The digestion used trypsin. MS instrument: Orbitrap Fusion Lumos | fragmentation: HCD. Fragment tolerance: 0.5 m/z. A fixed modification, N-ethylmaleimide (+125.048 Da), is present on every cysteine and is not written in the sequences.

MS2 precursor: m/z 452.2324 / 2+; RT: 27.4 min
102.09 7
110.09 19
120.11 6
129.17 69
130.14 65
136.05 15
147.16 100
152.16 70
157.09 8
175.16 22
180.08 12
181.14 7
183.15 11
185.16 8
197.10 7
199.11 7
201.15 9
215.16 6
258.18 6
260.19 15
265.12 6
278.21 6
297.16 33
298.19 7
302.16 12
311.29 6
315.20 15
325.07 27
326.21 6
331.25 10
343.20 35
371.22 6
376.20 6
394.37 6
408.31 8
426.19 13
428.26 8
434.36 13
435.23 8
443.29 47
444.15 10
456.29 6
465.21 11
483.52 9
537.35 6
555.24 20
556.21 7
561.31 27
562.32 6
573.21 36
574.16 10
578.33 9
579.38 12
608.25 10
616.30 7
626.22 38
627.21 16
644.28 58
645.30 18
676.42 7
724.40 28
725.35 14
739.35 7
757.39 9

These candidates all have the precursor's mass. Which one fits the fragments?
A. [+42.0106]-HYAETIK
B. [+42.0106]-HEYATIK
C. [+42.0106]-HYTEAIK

C, which is [+42.0106]-HYTEAIK.

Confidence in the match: fairly confident
Peak labels: 147.16 y1, 152.16 a1, 129.17 y1-H2O, 644.28 b5, 443.29 precursor-H2O(2+), 626.22 b5-H2O, 573.21 b4, 343.20 b2, 724.40 y6, 325.07 b2-H2O, 561.31 y5, 555.24 b4-H2O, 110.09 imm(H), 645.30 b5 13C, 627.21 b5-H2O 13C, 315.20 a2, 260.19 y2, 136.05 imm(Y), 725.35 y6 13C, 426.19 b3-H2O, 180.08 b1, 331.25 y3, 574.16 b4 13C, 444.15 b3, 757.39 b6, 556.21 b4-H2O 13C, 739.35 b6-H2O, 616.30 a5, 562.32 y5 13C